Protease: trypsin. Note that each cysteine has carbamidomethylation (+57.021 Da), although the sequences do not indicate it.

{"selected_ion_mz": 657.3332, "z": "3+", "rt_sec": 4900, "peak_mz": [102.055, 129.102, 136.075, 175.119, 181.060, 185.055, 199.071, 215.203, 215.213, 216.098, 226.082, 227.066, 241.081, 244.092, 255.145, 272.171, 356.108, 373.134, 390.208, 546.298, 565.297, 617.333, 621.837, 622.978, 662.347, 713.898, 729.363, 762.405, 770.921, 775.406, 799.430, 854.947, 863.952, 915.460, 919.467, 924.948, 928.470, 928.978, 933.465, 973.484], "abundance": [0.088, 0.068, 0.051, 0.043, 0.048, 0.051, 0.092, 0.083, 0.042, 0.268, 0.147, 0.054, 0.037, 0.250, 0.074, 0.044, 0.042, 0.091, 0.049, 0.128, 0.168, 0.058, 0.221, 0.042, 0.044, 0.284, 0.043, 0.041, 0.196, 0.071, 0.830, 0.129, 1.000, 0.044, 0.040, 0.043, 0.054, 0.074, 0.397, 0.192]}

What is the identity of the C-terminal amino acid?
Arginine, written R.

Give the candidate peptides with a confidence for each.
{"NEEGNIAIRPFGGQSQPR": "99%"}

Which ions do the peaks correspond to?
[(175.119, "y1 +R"), (272.171, "y2 +P"), (729.363, "y7"), (973.484, "y9 +PF"), (565.297, "y10^2 +R"), (621.837, "y11^2 +I"), (713.898, "y13^2 +IA"), (770.921, "y14^2 +N"), (799.430, "y15^2 +G"), (863.952, "y16^2 +E"), (928.470, "y17^2 +E"), (244.092, "b2 +NE"), (373.134, "b3 +E"), (255.145, "y2-NH3"), (762.405, "y14-NH3^2"), (854.947, "y16-H2O^2"), (919.467, "y17-H2O^2"), (226.082, "b2-H2O"), (227.066, "b2-NH3"), (356.108, "b3-NH3"), (216.098, "a2"), (102.055, "immonium E"), (928.978, "y17^2 13C")]

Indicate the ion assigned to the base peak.
m/z 863.952: y16^2, the last 16 residues (EGNIAIRPFGGQSQPR), charge 2+.

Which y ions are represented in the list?
y1, y2, y7, y9, y10, y11, y13, y14, y15, y16 and y17.